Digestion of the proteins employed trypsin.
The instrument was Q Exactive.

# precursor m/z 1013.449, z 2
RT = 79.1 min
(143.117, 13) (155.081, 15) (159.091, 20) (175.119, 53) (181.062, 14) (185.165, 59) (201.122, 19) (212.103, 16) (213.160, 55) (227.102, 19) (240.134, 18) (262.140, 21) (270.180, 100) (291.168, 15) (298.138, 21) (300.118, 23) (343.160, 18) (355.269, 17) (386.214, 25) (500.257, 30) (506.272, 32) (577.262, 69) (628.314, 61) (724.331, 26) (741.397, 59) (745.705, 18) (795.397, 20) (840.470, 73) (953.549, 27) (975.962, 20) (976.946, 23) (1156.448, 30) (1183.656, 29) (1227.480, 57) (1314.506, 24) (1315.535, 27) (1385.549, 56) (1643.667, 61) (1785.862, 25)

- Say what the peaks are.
  * 262.14 = y2
* 577.26 = y4
* 724.33 = y5
* 1156.45 = y9
* 1227.48 = y10
* 1314.51 = y11
* 1385.55 = y12
* 213.16 = b2
* 270.18 = b3
* 185.17 = a2
* 159.09 = Imm-W

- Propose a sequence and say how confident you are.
  - VLGLGNSASADDDSFWEDK 0.90